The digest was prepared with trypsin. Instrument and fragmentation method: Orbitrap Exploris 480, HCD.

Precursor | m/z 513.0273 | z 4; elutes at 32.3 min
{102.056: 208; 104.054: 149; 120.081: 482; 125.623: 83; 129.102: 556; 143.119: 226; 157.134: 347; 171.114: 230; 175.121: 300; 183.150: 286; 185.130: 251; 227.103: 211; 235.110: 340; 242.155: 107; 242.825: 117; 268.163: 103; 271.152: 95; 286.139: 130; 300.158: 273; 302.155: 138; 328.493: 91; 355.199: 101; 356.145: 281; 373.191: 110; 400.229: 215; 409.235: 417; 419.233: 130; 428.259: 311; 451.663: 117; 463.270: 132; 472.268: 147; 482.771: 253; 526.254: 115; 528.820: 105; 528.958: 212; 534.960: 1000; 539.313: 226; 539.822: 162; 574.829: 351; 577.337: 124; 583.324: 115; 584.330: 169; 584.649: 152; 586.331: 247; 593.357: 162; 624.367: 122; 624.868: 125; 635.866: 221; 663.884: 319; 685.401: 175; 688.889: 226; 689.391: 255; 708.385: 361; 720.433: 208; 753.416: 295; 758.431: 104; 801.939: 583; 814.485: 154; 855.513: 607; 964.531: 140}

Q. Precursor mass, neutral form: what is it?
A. 2048.080 Da, calculated as (m/z − 1.00728) × 4.

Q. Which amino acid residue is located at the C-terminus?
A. Arginine, written R.

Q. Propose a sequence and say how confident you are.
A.
  LADFPEEVALGAKDLAPHR (0.99)

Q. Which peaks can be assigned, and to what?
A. y15 3+ at 534.96 | y15 2+ at 801.94 | imm. F at 120.08 | y3 at 409.24 | y6 at 708.39 | y11 2+ at 574.83 | a2 at 157.13 | y1 at 175.12 | y14 2+ at 753.42 | internal-PEE at 356.15 | b3 at 300.16 | y13 2+ isotope at 689.39 | y9 2+ at 482.77 | b2 at 185.13 | internal-VA at 171.11 | y10 2+ at 539.31 | y13 2+ at 688.89 | internal-VA-CO at 143.12 | internal-PE at 227.10 | imm. E at 102.06 | y5 at 593.36 | y9 at 964.53 | y12 2+ isotope at 624.87 | y12 2+ at 624.37 | internal-PEEVA at 526.25